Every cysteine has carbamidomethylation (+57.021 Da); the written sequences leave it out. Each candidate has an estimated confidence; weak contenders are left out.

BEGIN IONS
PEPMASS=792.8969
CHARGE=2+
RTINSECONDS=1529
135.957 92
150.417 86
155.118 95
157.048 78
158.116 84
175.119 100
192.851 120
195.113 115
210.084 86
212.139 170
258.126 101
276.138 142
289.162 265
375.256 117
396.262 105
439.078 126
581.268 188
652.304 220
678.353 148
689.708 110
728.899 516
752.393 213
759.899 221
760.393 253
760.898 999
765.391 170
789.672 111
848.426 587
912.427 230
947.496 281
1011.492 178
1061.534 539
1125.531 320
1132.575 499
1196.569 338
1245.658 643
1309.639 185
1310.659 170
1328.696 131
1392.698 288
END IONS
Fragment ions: {"y1": 175.119, "y2": 289.162, "y4": 581.268, "y5": 652.304, "y6": 765.391, "y7": 912.427, "y8": 1011.492, "y9": 1125.531, "y10": 1196.569, "b2": 276.138, "y7-CH4SO": 848.426, "y8-CH4SO": 947.496, "y9-CH4SO": 1061.534, "y10-CH4SO": 1132.575, "y11-CH4SO": 1245.658, "y12-CH4SO": 1392.698, "b2-CH4SO": 212.139, "b2-H2O": 258.126, "b4-CH4SO": 396.262, "precursor-CH4SO²⁺": 760.898}
Match: KM[Oxidation]IANVM[Oxidation]LAYENR
Estimated confidence: 99%
Monoisotopic mass: 1583.7800 Da
Explained intensity: 68%
Organism: Flavobacterium johnsoniae
Neutral mass: 1583.779 Da
Order not fixed by the main ion series: K1-M2, Y10-E11

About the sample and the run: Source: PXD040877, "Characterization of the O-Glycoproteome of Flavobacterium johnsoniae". Species of origin: Flavobacterium johnsoniae UW101. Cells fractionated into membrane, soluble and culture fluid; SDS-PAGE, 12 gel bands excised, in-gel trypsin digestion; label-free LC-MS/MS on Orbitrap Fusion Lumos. Sample conditions: strain: UW101; extract: SDS-PAGE gel bands, trypsin digest. Digest: trypsin. The peptides were measured on Orbitrap Fusion Lumos.